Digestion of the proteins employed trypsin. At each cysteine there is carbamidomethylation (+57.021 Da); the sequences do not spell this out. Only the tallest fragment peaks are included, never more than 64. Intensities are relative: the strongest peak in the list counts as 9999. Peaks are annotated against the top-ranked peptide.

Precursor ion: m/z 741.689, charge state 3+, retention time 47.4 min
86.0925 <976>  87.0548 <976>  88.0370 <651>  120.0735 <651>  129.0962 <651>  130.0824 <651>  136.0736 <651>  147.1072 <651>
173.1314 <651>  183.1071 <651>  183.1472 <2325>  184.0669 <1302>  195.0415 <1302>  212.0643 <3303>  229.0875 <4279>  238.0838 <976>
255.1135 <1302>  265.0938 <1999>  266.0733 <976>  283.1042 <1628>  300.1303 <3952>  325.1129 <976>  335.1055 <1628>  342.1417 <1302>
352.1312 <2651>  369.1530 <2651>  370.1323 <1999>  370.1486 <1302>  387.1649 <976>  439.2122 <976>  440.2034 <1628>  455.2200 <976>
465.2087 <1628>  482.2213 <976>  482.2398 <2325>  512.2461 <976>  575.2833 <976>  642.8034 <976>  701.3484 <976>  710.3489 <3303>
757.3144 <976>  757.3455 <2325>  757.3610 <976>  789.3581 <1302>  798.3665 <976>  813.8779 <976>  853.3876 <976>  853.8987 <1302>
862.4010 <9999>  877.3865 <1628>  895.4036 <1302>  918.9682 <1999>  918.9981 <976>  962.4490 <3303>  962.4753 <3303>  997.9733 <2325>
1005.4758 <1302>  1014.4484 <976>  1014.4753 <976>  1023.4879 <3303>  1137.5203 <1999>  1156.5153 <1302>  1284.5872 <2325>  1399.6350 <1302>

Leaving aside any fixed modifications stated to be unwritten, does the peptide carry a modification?
No modification to report.

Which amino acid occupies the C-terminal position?
K, lysine.

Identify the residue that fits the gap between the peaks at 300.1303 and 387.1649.
A difference of 87.0346 is observed; it matches serine (S), residue mass 87.0320.

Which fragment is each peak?
439.21 y3 +YEK; 710.35 y5 +RD; 1023.49 y8 +PTD; 512.25 y8^2+; 1137.52 y9 +N; 1284.59 y10 +F; 642.80 y10^2+; 1399.64 y11 +D; 757.35 y13^2+ +GG; 813.88 y14^2+ +L; 862.40 y15^2+ +P; 962.45 y17^2+ +SL; 997.97 y18^2+ +A; 300.13 b3 +NNA; 387.16 b4 +S; 1005.48 y8-H2O; 853.39 y15-H2O^2+; 853.90 y15-NH3^2+; 212.06 b2-NH3; 283.10 b3-NH3; 369.15 b4-H2O; 370.13 b4-NH3; 482.24 b5-H2O; 87.05 a1; 136.07 Imm-Y

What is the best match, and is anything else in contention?
1. NNASLPLGGDFNPTDRDYEK: 99%

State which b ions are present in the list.
b3 and b4.

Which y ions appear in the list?
y3, y5, y8, y9, y10, y11, y13, y14, y15, y17 and y18.